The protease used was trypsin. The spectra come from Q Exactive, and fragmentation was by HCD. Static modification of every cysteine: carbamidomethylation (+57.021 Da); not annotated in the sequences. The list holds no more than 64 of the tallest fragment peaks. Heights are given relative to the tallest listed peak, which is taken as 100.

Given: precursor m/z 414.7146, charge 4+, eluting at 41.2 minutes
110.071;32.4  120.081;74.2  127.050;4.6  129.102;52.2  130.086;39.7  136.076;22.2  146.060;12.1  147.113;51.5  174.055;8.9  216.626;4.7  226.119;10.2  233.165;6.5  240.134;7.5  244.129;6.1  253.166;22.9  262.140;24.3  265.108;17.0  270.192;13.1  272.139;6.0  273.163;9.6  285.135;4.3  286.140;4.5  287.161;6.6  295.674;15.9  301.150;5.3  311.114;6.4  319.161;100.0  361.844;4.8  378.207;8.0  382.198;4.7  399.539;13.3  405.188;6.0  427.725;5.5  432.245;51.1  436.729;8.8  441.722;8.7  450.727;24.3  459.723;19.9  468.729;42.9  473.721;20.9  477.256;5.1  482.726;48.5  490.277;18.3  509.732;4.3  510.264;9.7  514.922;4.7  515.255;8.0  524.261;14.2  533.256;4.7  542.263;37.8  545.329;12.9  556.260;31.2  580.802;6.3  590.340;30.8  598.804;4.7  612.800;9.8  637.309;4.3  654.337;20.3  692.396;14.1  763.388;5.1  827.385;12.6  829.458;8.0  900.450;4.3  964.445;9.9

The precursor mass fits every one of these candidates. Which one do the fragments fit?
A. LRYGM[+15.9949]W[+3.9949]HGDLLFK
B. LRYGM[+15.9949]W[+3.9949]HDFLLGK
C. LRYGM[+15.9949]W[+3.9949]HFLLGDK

C, i.e. LRYGM[+15.9949]W[+3.9949]HFLLGDK.

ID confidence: 90%
Peak labels: 110.071 [Imm-H], 120.081 [Imm-F], 129.102 [y1-H2O], 130.086 [y1-NH3], 136.076 [Imm-Y], 147.113 [y1], 216.626 [y4^2], 244.129 [y2-H2O], 253.166 [b2-NH3], 262.140 [y2], 270.192 [b2], 285.135 [int. HF], 286.140 [int. LGD], 301.150 [y3-H2O], 319.161 [y3], 405.188 [b6-H2O^2], 432.245 [y4], 473.721 [b7-H2O^2], 482.726 [b7^2], 490.277 [b4], 510.264 [y8^2], 514.922 [y12^3], 515.255 [y12^3 iso1], 545.329 [y5], 556.260 [b8^2], 612.800 [b9^2], 637.309 [b5], 692.396 [y6], 763.388 [b6-CH4SO], 827.385 [b6], 829.458 [y7], 900.450 [b7-CH4SO], 964.445 [b7]